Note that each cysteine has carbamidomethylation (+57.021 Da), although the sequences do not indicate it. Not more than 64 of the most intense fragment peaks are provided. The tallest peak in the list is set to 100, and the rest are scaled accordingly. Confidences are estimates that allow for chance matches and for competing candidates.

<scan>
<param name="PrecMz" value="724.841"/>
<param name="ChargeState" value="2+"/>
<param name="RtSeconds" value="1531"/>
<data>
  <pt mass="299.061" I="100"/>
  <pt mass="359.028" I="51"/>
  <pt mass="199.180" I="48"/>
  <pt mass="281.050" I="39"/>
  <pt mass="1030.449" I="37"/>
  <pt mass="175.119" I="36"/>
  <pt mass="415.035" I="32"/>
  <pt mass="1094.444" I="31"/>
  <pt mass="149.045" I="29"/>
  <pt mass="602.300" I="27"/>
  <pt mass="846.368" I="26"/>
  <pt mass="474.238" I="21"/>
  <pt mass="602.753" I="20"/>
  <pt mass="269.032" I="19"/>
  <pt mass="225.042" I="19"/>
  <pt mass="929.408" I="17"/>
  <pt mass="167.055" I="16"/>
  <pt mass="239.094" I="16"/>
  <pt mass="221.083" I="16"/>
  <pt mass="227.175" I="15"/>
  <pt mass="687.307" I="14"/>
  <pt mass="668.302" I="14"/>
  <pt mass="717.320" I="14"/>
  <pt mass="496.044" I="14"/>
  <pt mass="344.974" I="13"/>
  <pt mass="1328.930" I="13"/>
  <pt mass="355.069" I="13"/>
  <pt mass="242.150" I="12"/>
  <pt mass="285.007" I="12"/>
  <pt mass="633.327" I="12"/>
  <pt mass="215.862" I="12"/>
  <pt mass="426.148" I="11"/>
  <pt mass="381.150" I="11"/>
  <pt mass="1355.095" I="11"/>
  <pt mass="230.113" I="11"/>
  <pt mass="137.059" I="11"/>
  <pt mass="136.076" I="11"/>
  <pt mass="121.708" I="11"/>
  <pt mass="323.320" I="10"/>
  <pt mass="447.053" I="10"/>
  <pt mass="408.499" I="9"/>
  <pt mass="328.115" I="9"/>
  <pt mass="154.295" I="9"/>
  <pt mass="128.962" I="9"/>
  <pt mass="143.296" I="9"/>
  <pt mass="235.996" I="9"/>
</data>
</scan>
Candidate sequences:
1. LLQTM(ox)EDQGNQR [0.99]
Mods: oxidation on M5; Calculated mass: 1447.6725 Da; Intensity explained: 34%; Bonds covered: 8 of 11; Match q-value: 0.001; Cleavage: one end was not made by the enzyme; Residues whose order the peaks leave open: T4-M5, G9-Q11
Fragment annotation: 199.180 (a2), 1030.449 (y9-CH4SO), 175.119 (y1), 1094.444 (y9), 602.300 (y5), 846.368 (y7), 474.238 (y4), 602.753 (y10-H2O++), 929.408 (y8-CH4SO), 227.175 (b2), 668.302 (y11++), 717.320 (y6)

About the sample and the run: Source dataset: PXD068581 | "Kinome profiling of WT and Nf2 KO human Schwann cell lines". The sample comes from Homo sapiens. Experimental condition: strain: hTERT ipn02.3 2lambda Schwann cell line; material: cultured Schwann cells; genotype: NF2 knockout; clone: NF2 knockout clone 3; medium: DMEM with 10% fetal bovine serum; extract: multiplexed kinase inhibitor bead (MIB) enrichment. Digestion protease: trypsin. Recorded with HCD fragmentation (instrument: Q Exactive HF).